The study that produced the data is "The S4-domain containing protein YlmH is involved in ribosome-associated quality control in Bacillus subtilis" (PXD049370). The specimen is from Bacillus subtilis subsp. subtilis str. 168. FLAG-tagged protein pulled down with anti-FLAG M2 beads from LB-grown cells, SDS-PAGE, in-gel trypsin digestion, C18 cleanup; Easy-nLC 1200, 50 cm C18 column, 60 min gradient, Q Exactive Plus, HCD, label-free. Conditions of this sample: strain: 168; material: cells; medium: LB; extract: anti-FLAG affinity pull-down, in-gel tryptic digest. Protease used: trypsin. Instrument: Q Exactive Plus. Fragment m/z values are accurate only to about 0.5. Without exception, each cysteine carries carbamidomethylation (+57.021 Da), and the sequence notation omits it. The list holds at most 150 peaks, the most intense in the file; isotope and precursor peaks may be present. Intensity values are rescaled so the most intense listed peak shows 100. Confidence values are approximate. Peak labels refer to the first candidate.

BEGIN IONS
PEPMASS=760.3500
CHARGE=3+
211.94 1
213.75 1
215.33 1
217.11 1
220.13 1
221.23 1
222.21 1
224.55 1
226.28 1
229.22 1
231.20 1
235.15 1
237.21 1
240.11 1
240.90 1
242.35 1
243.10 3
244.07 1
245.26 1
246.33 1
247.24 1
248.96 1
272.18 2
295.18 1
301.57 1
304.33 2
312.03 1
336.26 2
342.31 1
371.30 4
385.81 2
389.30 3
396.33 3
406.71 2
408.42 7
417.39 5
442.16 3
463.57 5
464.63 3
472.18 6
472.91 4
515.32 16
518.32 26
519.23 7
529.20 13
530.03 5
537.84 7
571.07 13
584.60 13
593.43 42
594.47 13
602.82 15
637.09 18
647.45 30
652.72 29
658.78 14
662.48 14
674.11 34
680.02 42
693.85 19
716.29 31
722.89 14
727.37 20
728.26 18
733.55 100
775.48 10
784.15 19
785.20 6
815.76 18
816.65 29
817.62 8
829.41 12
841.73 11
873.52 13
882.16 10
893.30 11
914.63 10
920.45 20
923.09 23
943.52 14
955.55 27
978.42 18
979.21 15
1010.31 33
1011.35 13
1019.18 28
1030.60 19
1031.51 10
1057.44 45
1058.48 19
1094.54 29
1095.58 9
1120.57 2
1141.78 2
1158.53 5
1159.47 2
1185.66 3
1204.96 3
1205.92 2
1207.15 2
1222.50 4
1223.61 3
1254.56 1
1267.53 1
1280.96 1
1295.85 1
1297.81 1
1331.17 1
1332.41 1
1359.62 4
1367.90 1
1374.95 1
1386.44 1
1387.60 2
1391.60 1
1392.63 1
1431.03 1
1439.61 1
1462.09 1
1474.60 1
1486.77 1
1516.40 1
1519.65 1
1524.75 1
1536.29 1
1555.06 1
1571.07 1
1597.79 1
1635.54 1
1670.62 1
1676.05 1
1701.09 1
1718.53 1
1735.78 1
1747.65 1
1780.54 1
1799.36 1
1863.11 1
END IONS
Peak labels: y2 +ER 304.33, y3 +L 417.39, y4 +T 518.32, y5 +E 647.45, y9 1094.54, y10 +Q 1222.50, y11 +H 1359.62, y13^2+ +RD 815.76, y14^2+ +D 873.52, y16^2+ +QY 1019.18, y17^3+ +E 722.89, b2 +LE 243.10, b3 +Q 371.30, b7 920.45, b8 +H 1057.44, b8^2+ 529.20, b9 +Q 1185.66, b9^2+ 593.43, b11^2+ +SN 693.85, y10-H2O^2+ 602.82, b15-H2O^2+ 923.09, b10^2+ or y15^3+ 637.09, y16^3+ or y11^2+ 680.02, y4 13C 519.23, b8 13C 1058.48, y9 13C 1095.58, y10 13C 1223.61
Assignment: LEQYDRDHQSNM[Oxidation]VETLER (prob. 99%)
Error: -0.1 ppm; Matched intensity: 39%; Backbone bonds with an ion: 13 of 17; Taxon: Bacillus subtilis; Neutral mass: 2278.028 Da